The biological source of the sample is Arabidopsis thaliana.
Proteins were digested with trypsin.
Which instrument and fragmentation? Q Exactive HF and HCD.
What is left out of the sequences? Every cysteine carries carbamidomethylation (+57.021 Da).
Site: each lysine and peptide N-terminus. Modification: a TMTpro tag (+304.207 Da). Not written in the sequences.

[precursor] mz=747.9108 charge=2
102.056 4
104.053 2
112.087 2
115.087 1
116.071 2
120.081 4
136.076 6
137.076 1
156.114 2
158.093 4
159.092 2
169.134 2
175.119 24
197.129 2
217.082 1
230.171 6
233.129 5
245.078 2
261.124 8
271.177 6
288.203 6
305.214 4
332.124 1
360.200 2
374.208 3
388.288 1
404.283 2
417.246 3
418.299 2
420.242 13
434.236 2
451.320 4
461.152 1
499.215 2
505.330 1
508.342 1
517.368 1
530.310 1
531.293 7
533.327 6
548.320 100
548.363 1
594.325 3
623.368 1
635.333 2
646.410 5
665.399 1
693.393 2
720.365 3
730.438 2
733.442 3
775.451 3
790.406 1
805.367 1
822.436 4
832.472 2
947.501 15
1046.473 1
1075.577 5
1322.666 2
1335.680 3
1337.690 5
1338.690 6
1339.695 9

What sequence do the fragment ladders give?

Precursor (2+) at m/z 747.9108: neutral mass 1493.807 Da.

y ladder, read from the C-terminal end, beginning with water plus a proton (19.018):
y1 175.119: +156.101 = R
y2 288.203: +113.084 = L/I
y4 548.320: +260.117 = a mass that would fit L/I + M(+15.99), or P + Y
y6 720.365: +172.045 = a mass that would fit D + G
y ion 1075.577: +355.212 = a stretch of undetermined residues
Whole peptide (MH+) minus the last y ion: 419.24 = D with the terminal +304.21

With a proton (1.007) as the starting point, the b ladder from the N-terminus reads:
b1 420.242: +419.235 = D with the terminal +304.21
b2 533.327: +113.085 = L/I
b3 646.410: +113.083 = L/I
b4 775.451: +129.041 = E
b5 832.472: +57.021 = G
b6 947.501: +115.029 = D

These steps get as far as DLLEGD(260.117 Da)LR, leaving the gaps open. L = Leu or Ile.

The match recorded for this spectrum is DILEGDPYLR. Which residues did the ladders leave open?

PY weighs 260.116, for the gap of 260.117.
Whole peptide: calculated 1493.805 Da, measured 1493.807.

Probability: 99%
What each peak is: [(102.056, "imm. E"), (112.087, "imm. R-17"), (136.076, "imm. Y"), (158.093, "y1-17"), (175.119, "y1"), (233.129, "int PY-28"), (261.124, "int PY"), (271.177, "y2-17"), (288.203, "y2"), (305.214, "cleaved tag"), (374.208, "int PYL"), (420.242, "b1"), (434.236, "y3-17"), (505.330, "a2"), (530.310, "y4-18"), (531.293, "y4-17"), (533.327, "b2"), (548.320, "y4"), (646.410, "b3"), (720.365, "y6"), (775.451, "b4"), (832.472, "b5"), (947.501, "b6"), (1075.577, "y9")]
Likely interfering peptide: TMGVEPVIM[Oxidation]SAGELESDR (3+, m/z 747.71): b3 594.325, b4 693.393, y7 805.367, b5 822.436